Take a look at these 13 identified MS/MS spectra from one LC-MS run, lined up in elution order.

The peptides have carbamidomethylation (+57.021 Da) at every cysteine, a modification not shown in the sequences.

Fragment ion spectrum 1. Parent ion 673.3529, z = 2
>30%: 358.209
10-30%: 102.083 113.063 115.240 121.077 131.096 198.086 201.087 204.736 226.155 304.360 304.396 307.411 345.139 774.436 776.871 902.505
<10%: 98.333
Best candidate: GSAEVQTTTLPNK
Estimated confidence: 90%
Mods: none; Theoretical neutral mass: 1344.6885 Da; Precursor error: +2.0 ppm; Share of listed intensity explained: 52%
Identified fragments: 358.209 [y3+], 774.436 [y7+], 902.505 [y8+], 345.139 [b4+], 198.086 [b3-H2O+], 201.087 [internal AE]

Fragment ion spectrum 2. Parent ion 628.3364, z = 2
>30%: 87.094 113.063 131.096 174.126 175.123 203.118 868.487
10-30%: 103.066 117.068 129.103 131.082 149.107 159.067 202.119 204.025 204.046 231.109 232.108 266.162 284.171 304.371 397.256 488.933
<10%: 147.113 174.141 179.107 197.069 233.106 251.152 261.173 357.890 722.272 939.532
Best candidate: GTGTAGDSLVLHK
Estimated confidence: 90%
Mods: none; Theoretical neutral mass: 1254.6568 Da; Precursor error: +1.1 ppm; Share of listed intensity explained: 18%
Identified fragments: 147.113 [y1+], 284.171 [y2+], 397.256 [y3+], 868.487 [y8+], 939.532 [y9+], 129.103 [y1-H2O+], 266.162 [y2-H2O+], 131.082 [a2+]

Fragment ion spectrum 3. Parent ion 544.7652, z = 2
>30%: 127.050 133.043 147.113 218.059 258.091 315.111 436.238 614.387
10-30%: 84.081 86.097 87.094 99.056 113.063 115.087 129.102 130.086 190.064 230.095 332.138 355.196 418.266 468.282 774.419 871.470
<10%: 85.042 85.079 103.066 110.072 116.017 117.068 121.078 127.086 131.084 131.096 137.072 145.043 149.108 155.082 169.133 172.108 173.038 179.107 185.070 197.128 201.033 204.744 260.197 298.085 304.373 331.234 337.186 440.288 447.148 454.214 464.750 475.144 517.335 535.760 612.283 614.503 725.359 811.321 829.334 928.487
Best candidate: CGPCPVSAIK
Estimated confidence: 99%
Mods: only the fixed ones; Theoretical neutral mass: 1087.5154 Da; Precursor error: +0.4 ppm; Share of listed intensity explained: 75%
Identified fragments: 147.113 [y1+], 260.197 [y2+], 331.234 [y3+], 418.266 [y4+], 517.335 [y5+], 614.387 [y6+], 774.419 [y7+], 871.470 [y8+], 436.238 [y8++], 928.487 [y9+], 464.750 [y9++], 218.059 [b2+], 315.111 [b3+], 475.144 [b4+], 829.334 [b8+], 129.102 [y1-H2O+], 130.086 [y1-NH3+], 811.321 [b8-H2O+], 133.043 [a1+], 190.064 [a2+], 447.148 [a4+], 535.760 [prec-H2O++], 127.086 [internal GP-CO], 155.082 [internal GP], 169.133 [internal PV-CO], 197.128 [internal PV], 230.095 [internal PC-CO], 258.091 [internal PC], 355.196 [internal PVSA], 454.214 [internal PCPV], 468.282 [internal PVSAI], 612.283 [internal PCPVSA], 84.081 [Imm-K-NH3], 86.097 [Imm-L/I]

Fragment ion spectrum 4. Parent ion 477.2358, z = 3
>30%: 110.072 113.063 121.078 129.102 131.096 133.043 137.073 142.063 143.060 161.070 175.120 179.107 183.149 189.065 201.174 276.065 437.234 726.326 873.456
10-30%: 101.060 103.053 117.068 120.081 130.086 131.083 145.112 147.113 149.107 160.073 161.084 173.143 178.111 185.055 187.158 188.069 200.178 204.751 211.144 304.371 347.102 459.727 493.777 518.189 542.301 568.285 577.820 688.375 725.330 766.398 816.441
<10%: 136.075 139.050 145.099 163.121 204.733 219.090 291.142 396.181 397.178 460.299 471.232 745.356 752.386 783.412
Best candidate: CDAPLPVRDCVK
Estimated confidence: 90%
Mods: only the fixed ones; Theoretical neutral mass: 1428.6854 Da; Precursor error: +0.2 ppm; Share of listed intensity explained: 25%
Identified fragments: 147.113 [y1+], 873.456 [y7+], 437.234 [y7++], 493.777 [y8++], 542.301 [y9++], 577.820 [y10++], 276.065 [b2+], 347.102 [b3+], 129.102 [y1-H2O+], 130.086 [y1-NH3+], 133.043 [a1+], 471.232 [prec-H2O+++]

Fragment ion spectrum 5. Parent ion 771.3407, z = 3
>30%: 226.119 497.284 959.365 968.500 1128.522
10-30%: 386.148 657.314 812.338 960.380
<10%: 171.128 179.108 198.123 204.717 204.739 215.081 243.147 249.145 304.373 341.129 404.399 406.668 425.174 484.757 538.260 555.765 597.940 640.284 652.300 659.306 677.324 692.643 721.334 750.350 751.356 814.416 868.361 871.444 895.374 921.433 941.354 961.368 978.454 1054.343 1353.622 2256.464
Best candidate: TAHDLNCM[Oxidation]PQCPTICPPQR
Estimated confidence: 99%
Mods: oxidation on M8; Theoretical neutral mass: 2310.9966 Da; Precursor error: +1.6 ppm; Share of listed intensity explained: 79%
Identified fragments: 497.284 [y4+], 249.145 [y4++], 657.314 [y5+], 871.444 [y7+], 968.500 [y8+], 484.757 [y8++], 1128.522 [y9+], 1353.622 [y11+], 677.324 [y11++], 425.174 [b4+], 538.260 [b5+], 652.300 [b6+], 812.338 [b7+], 406.668 [b7++], 959.365 [b8+], 640.284 [y5-NH3+], 555.765 [y9-H2O++], 895.374 [b8-CH4SO+], 941.354 [b8-H2O+], 198.123 [internal PQ-CO], 226.119 [internal PQ], 386.148 [internal PQC]

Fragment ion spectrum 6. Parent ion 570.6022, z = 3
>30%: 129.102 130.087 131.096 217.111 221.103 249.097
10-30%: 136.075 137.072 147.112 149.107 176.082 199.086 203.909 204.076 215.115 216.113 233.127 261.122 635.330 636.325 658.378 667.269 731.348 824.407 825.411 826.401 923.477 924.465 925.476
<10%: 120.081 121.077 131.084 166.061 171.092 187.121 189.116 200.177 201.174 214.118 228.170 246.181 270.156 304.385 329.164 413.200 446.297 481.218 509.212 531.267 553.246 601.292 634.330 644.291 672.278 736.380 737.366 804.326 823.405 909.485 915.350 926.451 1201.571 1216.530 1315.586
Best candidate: [Gln->pyro-Glu]-QHPYYENHPDSLVK
Estimated confidence: 99%
Mods: cyclisation to pyroglutamate on the N-terminus; Theoretical neutral mass: 1708.7845 Da; Precursor error: +0.1 ppm; Share of listed intensity explained: 53%
Identified fragments: 147.112 [y1+], 246.181 [y2+], 446.297 [y4+], 658.378 [y6+], 909.485 [y8+], 1201.571 [y10+], 601.292 [y10++], 731.348 [y12++], 249.097 [b2+], 509.212 [b4+], 672.278 [b5+], 915.350 [b7+], 129.102 [y1-H2O+], 130.087 [y1-NH3+], 228.170 [y2-H2O+], 667.269 [b11-H2O++], 221.103 [a2+], 481.218 [a4+], 233.127 [internal PY-CO], 261.122 [internal PY], 413.200 [internal PDSL], 804.326 [internal PYYENH], 136.075 [Imm-Y]

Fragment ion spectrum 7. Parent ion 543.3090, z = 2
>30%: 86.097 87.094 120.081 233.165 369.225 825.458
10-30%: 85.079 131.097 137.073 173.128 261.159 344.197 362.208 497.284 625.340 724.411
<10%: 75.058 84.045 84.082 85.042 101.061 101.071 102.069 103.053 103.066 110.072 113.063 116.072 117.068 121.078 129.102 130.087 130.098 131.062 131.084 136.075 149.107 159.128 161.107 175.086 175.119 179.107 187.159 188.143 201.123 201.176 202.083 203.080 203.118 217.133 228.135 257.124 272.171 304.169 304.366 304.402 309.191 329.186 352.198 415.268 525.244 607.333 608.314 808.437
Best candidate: FITVQQPPR
Estimated confidence: 99%
Mods: none; Theoretical neutral mass: 1084.6029 Da; Precursor error: +0.5 ppm; Share of listed intensity explained: 68%
Identified fragments: 175.119 [y1+], 272.171 [y2+], 369.225 [y3+], 497.284 [y4+], 625.340 [y5+], 724.411 [y6+], 825.458 [y7+], 261.159 [b2+], 362.208 [b3+], 352.198 [y3-NH3+], 608.314 [y5-NH3+], 808.437 [y7-NH3+], 344.197 [b3-H2O+], 233.165 [a2+], 173.128 [internal TV-CO], 201.123 [internal TV], 228.135 [internal VQ], 257.124 [internal QQ], 84.045 [Imm-Q-NH3], 86.097 [Imm-L/I], 101.071 [Imm-Q], 120.081 [Imm-F]

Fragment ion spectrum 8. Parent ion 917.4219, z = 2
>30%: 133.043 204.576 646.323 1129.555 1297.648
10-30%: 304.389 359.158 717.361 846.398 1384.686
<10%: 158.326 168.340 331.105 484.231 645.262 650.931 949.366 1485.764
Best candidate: TSCTSPAPSVEAPECIK
Estimated confidence: 90%
Mods: only the fixed ones; Theoretical neutral mass: 1832.8285 Da; Precursor error: +0.4 ppm; Share of listed intensity explained: 75%
Identified fragments: 646.323 [y5+], 717.361 [y6+], 846.398 [y7+], 1129.555 [y10+], 1297.648 [y12+], 1384.686 [y13+], 331.105 [b3-H2O+], 133.043 [Imm-C(cam)]

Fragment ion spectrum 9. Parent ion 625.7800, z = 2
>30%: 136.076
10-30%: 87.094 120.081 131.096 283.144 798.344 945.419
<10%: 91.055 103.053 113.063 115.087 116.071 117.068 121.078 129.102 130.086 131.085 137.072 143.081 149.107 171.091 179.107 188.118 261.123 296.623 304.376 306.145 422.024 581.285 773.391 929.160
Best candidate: AAYFGCFDTAK
Estimated confidence: 90%
Mods: only the fixed ones; Theoretical neutral mass: 1249.5438 Da; Precursor error: +1.3 ppm; Share of listed intensity explained: 59%
Identified fragments: 581.285 [y5+], 798.344 [y7+], 945.419 [y8+], 143.081 [b2+], 306.145 [b3+], 129.102 [y1-H2O+], 130.086 [y1-NH3+], 115.087 [a2+], 120.081 [Imm-F], 136.076 [Imm-Y]

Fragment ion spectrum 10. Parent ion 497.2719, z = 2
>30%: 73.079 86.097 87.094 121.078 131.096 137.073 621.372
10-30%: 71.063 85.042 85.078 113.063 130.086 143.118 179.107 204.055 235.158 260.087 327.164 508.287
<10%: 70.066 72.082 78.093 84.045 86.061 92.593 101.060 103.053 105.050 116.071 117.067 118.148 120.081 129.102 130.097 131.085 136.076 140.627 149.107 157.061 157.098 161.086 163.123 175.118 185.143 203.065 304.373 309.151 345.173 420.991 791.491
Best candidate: SDGIIGLYR
Estimated confidence: 98%
Mods: none; Theoretical neutral mass: 992.5291 Da; Precursor error: +0.2 ppm; Share of listed intensity explained: 20%
Identified fragments: 175.118 [y1+], 508.287 [y4+], 621.372 [y5+], 203.065 [b2+], 260.087 [b3+], 86.097 [Imm-L/I], 136.076 [Imm-Y]

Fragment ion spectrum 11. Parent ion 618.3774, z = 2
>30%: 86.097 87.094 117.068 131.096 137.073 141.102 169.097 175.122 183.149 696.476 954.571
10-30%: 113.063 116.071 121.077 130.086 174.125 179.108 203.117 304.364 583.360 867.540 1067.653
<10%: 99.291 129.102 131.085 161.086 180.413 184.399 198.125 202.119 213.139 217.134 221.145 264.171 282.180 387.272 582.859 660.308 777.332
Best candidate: APISGNPVLVIR
Estimated confidence: 98%
Mods: none; Theoretical neutral mass: 1234.7398 Da; Precursor error: +0.4 ppm; Share of listed intensity explained: 50%
Identified fragments: 175.122 [y1+], 387.272 [y3+], 696.476 [y6+], 867.540 [y8+], 954.571 [y9+], 1067.653 [y10+], 582.859 [y11++], 169.097 [b2+], 282.180 [b3+], 264.171 [b3-H2O+], 141.102 [a2+], 86.097 [Imm-L/I], 583.360 [y11++ isotope]

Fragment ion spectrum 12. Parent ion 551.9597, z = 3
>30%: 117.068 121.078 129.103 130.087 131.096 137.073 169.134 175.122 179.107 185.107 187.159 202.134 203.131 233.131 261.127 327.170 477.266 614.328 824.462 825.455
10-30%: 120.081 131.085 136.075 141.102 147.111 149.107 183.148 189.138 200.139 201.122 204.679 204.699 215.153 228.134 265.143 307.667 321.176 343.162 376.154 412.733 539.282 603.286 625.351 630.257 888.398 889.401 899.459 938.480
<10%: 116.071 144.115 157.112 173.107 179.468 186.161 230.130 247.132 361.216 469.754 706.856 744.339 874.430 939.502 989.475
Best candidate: M[Oxidation]LDLNINPIHGVSSK
Estimated confidence: 99%
Mods: oxidation on M1; Theoretical neutral mass: 1652.8556 Da; Precursor error: +1.0 ppm; Share of listed intensity explained: 34%
Identified fragments: 147.111 [y1+], 321.176 [y3+], 477.266 [y5+], 614.328 [y6+], 307.667 [y6++], 824.462 [y8+], 412.733 [y8++], 469.754 [y9++], 261.127 [b2+], 376.154 [b3+], 603.286 [b5+], 129.103 [y1-H2O+], 130.087 [y1-NH3+], 230.130 [y5-H2O++], 539.282 [b5-CH4SO+], 233.131 [a2+], 343.162 [internal DLN]

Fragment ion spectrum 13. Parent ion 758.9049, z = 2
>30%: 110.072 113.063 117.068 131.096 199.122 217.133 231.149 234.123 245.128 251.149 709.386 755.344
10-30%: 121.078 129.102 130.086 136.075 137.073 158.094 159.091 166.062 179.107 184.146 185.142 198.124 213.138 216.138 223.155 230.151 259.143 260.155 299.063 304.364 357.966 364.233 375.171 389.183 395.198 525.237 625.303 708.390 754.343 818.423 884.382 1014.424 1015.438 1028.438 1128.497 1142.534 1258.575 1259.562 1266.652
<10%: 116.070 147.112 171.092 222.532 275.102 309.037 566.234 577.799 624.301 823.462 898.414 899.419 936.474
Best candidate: LHIDQSLEYLASK
Estimated confidence: 90%
Mods: none; Theoretical neutral mass: 1515.7933 Da; Precursor error: +1.3 ppm; Share of listed intensity explained: 21%
Identified fragments: 147.112 [y1+], 1266.652 [y11+], 251.149 [b2+], 364.233 [b3+], 936.474 [b8+], 129.102 [y1-H2O+], 130.086 [y1-NH3+], 223.155 [a2+], 110.072 [Imm-H], 136.075 [Imm-Y]

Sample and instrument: The sample analysed here came from Anopheles gambiae str. PEST. Sample conditions: material: female atrium (lower reproductive tract); treatment: mated to unlabelled male; time: 24 hours post-mating; extract: pellet (insoluble fraction). Proteolytic enzyme: trypsin. For these measurements the instrument was Q Exactive HF and fragmentation was done by HCD.